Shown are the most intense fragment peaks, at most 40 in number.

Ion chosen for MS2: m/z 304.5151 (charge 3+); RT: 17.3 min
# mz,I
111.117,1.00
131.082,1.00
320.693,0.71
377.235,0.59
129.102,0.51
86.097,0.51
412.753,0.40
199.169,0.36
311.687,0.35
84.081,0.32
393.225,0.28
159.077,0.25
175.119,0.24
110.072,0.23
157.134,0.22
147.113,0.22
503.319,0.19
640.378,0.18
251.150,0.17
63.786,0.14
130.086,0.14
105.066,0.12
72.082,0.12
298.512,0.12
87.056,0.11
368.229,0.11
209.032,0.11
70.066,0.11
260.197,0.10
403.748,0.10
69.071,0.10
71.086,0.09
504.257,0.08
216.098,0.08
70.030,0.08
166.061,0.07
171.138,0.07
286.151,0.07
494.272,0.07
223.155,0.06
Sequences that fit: {"SALHDKLK": "99%"}
Mods: none; Chemical formula: C40H70N12O12; Calculated monoisotopic mass: 910.5236 Da; Precursor mass error: -0.2 ppm; Backbone bonds with an ion: 6 of 7; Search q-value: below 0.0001; Neutral mass: 910.523 Da
Fragment ions: {"131.082": "a2", "320.693": "y5++", "377.235": "y6++", "129.102": "y1-H2O", "86.097": "L/I immonium", "412.753": "y7++", "311.687": "y5-H2O++", "84.081": "K-NH3 immonium", "159.077": "b2", "110.072": "H immonium", "147.113": "y1", "503.319": "y4", "640.378": "y5", "251.150": "int LH", "130.086": "y1-NH3", "298.512": "precursor-H2O+++", "368.229": "y6-H2O++", "260.197": "y2", "403.748": "y7-H2O++", "494.272": "int LHDK", "223.155": "int LH-CO"}

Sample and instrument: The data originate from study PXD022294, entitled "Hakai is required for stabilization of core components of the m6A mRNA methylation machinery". The biological material was derived from Drosophila melanogaster. The sample: strain: S2R+; material: cells; genotype: control knockdown (lacZ dsRNA). Digest: trypsin. Fragmentation: HCD; instrument: Q Exactive Plus.